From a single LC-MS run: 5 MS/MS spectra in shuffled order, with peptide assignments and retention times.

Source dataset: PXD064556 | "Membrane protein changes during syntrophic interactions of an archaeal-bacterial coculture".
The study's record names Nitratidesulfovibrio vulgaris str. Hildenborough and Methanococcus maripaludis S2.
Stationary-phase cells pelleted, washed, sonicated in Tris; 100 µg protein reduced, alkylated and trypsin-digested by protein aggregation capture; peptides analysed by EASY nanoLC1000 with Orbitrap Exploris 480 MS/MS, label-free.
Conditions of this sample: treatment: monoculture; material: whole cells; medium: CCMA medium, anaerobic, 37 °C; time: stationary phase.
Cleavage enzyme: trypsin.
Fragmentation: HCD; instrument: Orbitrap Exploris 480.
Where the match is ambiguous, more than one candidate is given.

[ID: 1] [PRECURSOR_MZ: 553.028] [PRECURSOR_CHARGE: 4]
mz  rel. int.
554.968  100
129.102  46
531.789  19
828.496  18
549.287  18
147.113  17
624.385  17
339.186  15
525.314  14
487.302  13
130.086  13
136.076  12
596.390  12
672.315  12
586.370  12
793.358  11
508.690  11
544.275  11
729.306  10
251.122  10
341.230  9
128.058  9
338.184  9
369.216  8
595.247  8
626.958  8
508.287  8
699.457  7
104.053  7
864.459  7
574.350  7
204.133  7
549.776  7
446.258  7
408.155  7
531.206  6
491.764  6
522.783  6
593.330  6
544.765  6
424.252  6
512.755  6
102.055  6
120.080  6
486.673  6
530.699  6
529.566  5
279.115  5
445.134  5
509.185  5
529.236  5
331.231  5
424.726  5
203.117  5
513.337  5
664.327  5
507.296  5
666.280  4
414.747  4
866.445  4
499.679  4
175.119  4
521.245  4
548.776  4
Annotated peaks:
147.113: y1
331.231: y3
446.258: y4
574.350: y5
369.216: y6++
866.445: y7
729.306: y12++
793.358: y13++
529.236: y13+++
341.230: b3
525.314: b5
624.385: b6
491.764: b9++
549.287: b10++
672.315: b12++
626.958: b16+++
129.102: y1-H2O
130.086: y1-NH3
424.726: y7-H2O++
507.296: b5-H2O
508.287: b5-NH3
596.390: a6
548.776: parent-NH3++++
102.055: E immonium
104.053: M immonium
136.076: Y immonium
529.566: y13+++ isotope
Peptide: RIAPSVKDDDMDEYKDLAK
Match confidence: 0.99
Other candidates: none close
Eluted at 19.2 min

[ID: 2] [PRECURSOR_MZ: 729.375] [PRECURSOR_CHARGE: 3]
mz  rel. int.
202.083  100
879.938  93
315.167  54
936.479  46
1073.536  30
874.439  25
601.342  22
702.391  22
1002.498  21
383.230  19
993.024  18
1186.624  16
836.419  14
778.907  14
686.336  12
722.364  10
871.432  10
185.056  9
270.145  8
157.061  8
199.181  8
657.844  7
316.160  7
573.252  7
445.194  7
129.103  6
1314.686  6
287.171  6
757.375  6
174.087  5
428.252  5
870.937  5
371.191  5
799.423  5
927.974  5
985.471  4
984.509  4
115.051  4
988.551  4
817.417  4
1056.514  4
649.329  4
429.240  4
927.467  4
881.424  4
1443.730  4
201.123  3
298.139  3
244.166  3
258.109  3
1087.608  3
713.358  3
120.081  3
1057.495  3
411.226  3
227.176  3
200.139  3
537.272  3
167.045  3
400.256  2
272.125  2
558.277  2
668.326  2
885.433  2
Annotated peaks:
601.342: y5
702.391: y6
817.417: y7
874.439: y8
1002.498: y9
1073.536: y10
537.272: y10++
1186.624: y11
1314.686: y12
657.844: y12++
1443.730: y13
722.364: y13++
778.907: y14++
836.419: y15++
879.938: y16++
936.479: y17++
993.024: y18++
202.083: b2
315.167: b3
428.252: b4
129.103: y1-H2O
985.471: y9-NH3
1056.514: y10-NH3
649.329: y12-NH3++
713.358: y13-H2O++
870.937: y16-H2O++
927.467: y17-H2O++
927.974: y17-NH3++
984.509: y18-NH3++
185.056: b2-NH3
298.139: b3-NH3
411.226: b4-NH3
174.087: a2
287.171: a3
400.256: a4
199.181: internal-LI-CO
201.123: internal-IS
227.176: internal-LI
258.109: internal-EQ
371.191: internal-IEQ
445.194: internal-SDIE
871.432: y16-H2O++ isotope
Peptide: SNLISDIEQLAQGDTPSNRK
Match confidence: 0.99
Other candidates: none close
Eluted at 42.0 min

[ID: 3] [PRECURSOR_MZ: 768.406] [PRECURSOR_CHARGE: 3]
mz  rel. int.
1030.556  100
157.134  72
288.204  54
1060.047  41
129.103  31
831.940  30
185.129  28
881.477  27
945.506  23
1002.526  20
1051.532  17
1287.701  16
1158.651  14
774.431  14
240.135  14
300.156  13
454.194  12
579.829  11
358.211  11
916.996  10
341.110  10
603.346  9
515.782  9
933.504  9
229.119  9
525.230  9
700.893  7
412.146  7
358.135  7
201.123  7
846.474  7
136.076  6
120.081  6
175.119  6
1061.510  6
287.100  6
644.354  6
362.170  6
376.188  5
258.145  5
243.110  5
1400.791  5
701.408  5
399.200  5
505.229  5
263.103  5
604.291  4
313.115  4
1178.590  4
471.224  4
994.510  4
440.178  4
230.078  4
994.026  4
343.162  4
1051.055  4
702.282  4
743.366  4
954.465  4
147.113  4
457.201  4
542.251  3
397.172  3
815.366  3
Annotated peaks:
175.119: y1
288.204: y2
603.346: y5
846.474: y8
933.504: y9
1030.556: y10
515.782: y10++
1158.651: y11
579.829: y11++
1287.701: y12
644.354: y12++
1400.791: y13
700.893: y13++
774.431: y14++
831.940: y15++
881.477: y16++
916.996: y17++
945.506: y18++
1002.526: y19++
1060.047: y20++
185.129: b2
300.156: b3
471.224: b5
1051.532: y20-NH3++
397.172: b4-NH3
454.194: b5-NH3
525.230: b6-NH3
157.134: a2
201.123: internal-SL
229.119: internal-LD
230.078: internal-DN
240.135: internal-EK-H2O
243.110: internal-NGA
258.145: internal-EK
263.103: internal-DF
287.100: internal-DNG
343.162: internal-LDN
358.135: internal-DNGA
362.170: internal-VDF
376.188: internal-DFI
505.229: internal-DFIE
120.081: F immonium
Peptide: ALDNGAVDFIEKPSGSVSLDIR
Match confidence: 0.99
Other candidates: none close
Eluted at 32.7 min

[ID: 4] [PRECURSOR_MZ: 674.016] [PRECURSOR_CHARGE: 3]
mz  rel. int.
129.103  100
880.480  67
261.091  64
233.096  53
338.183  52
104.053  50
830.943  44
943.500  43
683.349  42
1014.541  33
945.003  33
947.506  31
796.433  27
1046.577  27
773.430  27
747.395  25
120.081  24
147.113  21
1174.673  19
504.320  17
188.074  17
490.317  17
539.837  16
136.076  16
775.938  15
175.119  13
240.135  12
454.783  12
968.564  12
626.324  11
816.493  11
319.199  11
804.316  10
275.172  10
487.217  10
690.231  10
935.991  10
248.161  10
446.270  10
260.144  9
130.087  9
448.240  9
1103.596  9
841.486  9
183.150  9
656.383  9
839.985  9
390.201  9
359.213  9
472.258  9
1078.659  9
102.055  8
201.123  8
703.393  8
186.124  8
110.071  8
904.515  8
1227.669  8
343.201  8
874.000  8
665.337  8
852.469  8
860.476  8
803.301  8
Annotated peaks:
147.113: y1
248.161: y2
319.199: y3
448.240: y4
747.395: y7
860.476: y8
947.506: y9
1046.577: y10
1174.673: y11
773.430: y15++
830.943: y16++
880.480: y17++
945.003: y18++
261.091: b2
129.103: y1-H2O
130.087: y1-NH3
935.991: y18-H2O++
233.096: a2
201.123: internal-SI
102.055: E immonium
104.053: M immonium
Peptide: MEVDGTNVKVSIGEIEATK
Match confidence: 0.99
Other candidates: none close
Eluted at 29.0 min

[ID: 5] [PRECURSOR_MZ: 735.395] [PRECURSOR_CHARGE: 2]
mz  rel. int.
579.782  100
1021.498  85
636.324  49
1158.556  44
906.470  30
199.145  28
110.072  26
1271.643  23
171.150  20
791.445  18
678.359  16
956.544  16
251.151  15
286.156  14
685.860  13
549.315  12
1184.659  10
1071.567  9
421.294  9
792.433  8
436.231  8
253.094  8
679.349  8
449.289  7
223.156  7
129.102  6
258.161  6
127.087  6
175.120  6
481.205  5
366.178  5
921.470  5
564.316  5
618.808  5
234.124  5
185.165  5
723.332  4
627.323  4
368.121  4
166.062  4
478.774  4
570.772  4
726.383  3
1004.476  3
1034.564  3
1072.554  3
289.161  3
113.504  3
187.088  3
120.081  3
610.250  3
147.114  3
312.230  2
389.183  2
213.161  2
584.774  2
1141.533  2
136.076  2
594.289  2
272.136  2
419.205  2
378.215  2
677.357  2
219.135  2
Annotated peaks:
175.120: y1
289.161: y2
436.231: y3
549.315: y4
678.359: y5
791.445: y6
906.470: y7
1021.498: y8
1158.556: y9
579.782: y9++
1271.643: y10
636.324: y10++
685.860: y11++
199.145: b2
312.230: b3
449.289: b4
564.316: b5
679.349: b6
792.433: b7
921.470: b8
1034.564: b9
272.136: y2-NH3
419.205: y3-NH3
1004.476: y8-NH3
1141.533: y9-NH3
570.772: y9-H2O++
627.323: y10-H2O++
171.150: a2
421.294: a4
726.383: parent-H2O++
185.165: internal-VL-CO
213.161: internal-VL
223.156: internal-LH-CO
251.151: internal-LH
253.094: internal-HD
366.178: internal-LHD
368.121: internal-HDD
481.205: internal-LHDD
110.072: H immonium
120.081: F immonium
Peptide: VVLHDDIEIFNR
Match confidence: 0.99
Other candidates: none close
Eluted at 28.6 min